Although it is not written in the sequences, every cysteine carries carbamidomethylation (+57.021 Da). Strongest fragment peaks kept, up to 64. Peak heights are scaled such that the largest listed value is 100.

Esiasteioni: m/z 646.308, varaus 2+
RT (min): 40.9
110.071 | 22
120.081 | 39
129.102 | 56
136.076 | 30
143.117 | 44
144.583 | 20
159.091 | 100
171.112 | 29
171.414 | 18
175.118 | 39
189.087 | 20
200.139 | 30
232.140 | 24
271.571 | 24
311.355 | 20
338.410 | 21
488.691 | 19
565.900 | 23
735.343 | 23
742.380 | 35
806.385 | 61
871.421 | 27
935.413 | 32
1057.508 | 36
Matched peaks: y1 +R (175.12) | y2 +G (232.14) | y6 (735.34) | y7 +A (806.39) | y8 +E (935.41) | b2 +AV (171.11) | y7-CH4SO (742.38) | y8-CH4SO (871.42) | y9-CH4SO (1057.51) | a2 (143.12) | immonium W (159.09)
Rank 1: AVWEAENM[+15.9949]LGR (almost certain, 99%)
Modified residues: oxidation on M8
Chemical formula: C55H86N16O18S
Bond coverage: 6 of 10
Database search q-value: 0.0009
Protein: Uncharacterized protein (ASPBRDRAFT_59294, A0A1L9U5B3)
Protein positions: 274-284
Organism: Aspergillus brasiliensis

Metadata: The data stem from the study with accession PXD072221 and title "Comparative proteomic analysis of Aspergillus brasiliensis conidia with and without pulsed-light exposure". Source species: Aspergillus brasiliensis CBS 101740. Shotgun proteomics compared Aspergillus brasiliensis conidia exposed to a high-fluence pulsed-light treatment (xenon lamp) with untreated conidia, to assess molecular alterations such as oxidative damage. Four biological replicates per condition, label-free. Sample conditions: strain: CBS 101740; material: conidia; treatment: pulsed light; dose: 1.24 J/cm2. Protease used: trypsin. Mass spectrometer used: Q Exactive HF.